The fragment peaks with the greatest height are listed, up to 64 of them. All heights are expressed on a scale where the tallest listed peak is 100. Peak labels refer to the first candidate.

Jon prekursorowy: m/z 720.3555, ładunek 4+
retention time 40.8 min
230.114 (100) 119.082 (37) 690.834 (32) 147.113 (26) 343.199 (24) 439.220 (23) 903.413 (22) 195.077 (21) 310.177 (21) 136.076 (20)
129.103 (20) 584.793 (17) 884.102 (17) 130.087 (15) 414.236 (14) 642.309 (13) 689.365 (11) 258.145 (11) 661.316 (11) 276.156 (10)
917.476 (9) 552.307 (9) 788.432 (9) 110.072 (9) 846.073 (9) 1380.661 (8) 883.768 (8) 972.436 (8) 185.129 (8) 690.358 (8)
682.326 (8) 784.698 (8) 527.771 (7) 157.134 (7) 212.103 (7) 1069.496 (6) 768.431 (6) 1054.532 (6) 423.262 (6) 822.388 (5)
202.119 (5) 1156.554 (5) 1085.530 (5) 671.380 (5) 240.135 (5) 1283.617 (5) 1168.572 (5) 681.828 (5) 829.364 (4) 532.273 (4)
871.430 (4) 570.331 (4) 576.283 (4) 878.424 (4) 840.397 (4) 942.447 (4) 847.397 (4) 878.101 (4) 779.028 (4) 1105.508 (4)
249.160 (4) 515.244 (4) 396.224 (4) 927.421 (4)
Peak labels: 147.11 y1+ +K, 276.16 y2+ +E, 439.22 y3+ +Y, 552.31 y4+ +I, 689.37 y5+ +H, 788.43 y6+ +V, 917.48 y7+ +E, 1054.53 y8+ +H, 527.77 y8++, 1168.57 y9+ +N, 584.79 y9++, 129.10 y1-H2O+, 130.09 y1-NH3+, 258.15 y2-H2O+, 576.28 y9-NH3++, 681.83 y11-NH3++, 343.20 int TQI, 414.24 int TQIA, 110.07 imm H, 136.08 imm Y
Candidate peptides:
#1 (+42.01)-AWNKDRTQIAIC(+57.02)PNNHEVHIYEK (strong)
Mods: acetylation on the N-terminus and carbamidomethylation on C12
Error: -1.8 ppm
Protein's organism: Homo sapiens

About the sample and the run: Sample organism: Homo sapiens. Fragmentation was carried out by HCD.